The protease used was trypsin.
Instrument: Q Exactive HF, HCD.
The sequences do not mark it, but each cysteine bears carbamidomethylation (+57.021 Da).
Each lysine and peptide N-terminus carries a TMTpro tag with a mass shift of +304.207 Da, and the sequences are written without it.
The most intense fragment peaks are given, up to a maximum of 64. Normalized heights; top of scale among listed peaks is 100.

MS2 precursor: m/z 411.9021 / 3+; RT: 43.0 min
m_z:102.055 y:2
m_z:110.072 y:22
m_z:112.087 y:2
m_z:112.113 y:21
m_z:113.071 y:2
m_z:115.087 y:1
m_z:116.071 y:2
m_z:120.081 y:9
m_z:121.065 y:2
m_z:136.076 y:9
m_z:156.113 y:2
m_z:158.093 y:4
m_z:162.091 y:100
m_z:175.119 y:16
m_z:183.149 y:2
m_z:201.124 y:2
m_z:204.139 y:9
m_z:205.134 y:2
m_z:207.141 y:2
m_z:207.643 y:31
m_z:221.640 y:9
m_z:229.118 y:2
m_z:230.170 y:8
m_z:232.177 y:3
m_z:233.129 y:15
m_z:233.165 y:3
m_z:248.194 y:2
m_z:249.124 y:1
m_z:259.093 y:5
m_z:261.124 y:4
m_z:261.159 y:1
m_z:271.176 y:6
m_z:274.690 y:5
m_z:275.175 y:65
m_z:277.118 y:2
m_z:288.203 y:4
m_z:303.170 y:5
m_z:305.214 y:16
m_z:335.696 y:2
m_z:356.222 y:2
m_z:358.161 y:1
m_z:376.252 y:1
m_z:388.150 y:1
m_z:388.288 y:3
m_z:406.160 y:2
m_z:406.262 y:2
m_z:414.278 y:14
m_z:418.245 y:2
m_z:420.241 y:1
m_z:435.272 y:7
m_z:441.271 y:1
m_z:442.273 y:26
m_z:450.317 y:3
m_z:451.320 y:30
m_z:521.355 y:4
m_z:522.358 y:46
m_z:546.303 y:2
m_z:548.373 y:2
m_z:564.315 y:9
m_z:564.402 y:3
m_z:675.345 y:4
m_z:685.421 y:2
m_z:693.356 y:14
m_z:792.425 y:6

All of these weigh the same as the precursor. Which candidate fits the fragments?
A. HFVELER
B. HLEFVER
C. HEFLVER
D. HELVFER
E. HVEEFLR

Selected: E, HVEEFLR. Ion types: b and y; matched: 4 for A, 4 for B, 4 for C, 4 for D and 10 for E.

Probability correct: 99%
Identified fragments: 175.119: y1, 288.203: y2, 435.272: y3, 564.315: y4, 693.356: y5, 792.425: y6, 442.273: b1, 221.640: b1²⁺, 271.176: b2²⁺, 335.696: b3²⁺, 158.093: y1-NH3, 418.245: y3-NH3, 546.303: y4-H2O, 675.345: y5-H2O, 414.278: a1, 358.161: internal VEE, 388.150: internal EEF-H2O, 406.160: internal EEF, 102.055: Imm-E, 110.072: Imm-H, 112.087: Imm-R-NH3, 120.081: Imm-F, 305.214: cleaved tag